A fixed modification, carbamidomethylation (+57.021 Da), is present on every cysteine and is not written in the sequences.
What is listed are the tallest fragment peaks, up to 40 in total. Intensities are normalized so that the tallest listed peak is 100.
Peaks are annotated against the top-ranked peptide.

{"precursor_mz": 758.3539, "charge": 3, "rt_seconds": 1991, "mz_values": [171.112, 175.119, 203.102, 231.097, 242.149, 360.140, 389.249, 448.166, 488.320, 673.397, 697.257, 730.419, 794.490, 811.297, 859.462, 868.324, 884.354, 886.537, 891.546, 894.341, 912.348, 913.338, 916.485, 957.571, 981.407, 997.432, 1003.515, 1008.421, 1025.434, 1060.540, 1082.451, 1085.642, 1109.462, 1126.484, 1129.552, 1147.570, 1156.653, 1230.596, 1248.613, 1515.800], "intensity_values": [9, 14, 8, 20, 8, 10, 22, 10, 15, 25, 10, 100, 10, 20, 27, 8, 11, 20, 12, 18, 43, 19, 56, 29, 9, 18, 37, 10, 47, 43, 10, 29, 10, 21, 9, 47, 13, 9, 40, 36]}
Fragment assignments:
* 175.119 = y1 +R
* 389.249 = y3 +TL
* 488.320 = y4 +V
* 673.397 = y6 +GQ
* 730.419 = y7 +G
* 859.462 = y8 +E
* 916.485 = y9 +G
* 1003.515 = y10 +S
* 1060.540 = y11 +G
* 1147.570 = y12 +S
* 1248.613 = y13 +T
* 697.257 = b5
* 811.297 = b6 +N
* 912.348 = b7 +T
* 1025.434 = b8 +L
* 1126.484 = b9 +T
* 1129.552 = y12-18
* 1230.596 = y13-18
* 894.341 = b7-18
* 448.166 = b7-17^2
* 1008.421 = b8-17
* 1109.462 = b9-17
* 884.354 = b17-18^2
Best candidate: FM[+31.9898]RDDNTLTSGSGEGGQVTLR
Confidence: fairly high
Chemical formula: C91H149N29O37S; Precursor error: +0.4 ppm; Bond coverage: 14 of 20; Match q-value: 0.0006; Protein match: D-3-phosphoglycerate dehydrogenase (SMACR_03452, A0A8S8ZXM4); Taxon: Sordaria macrospora; Measured neutral mass: 2272.040 Da; Residues whose order the peaks leave open: F1-D5, G16-Q17, T19-L20

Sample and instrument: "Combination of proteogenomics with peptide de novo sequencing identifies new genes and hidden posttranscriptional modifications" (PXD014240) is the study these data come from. Derived from Sordaria macrospora. Conditions of this sample: strain: R19027 (wild type); genotype: wild type; genome: PRJNA391581; material: mycelium; time: 7 days; medium: BMM liquid medium; method: trypsin digestion, pH 8. Protease: trypsin.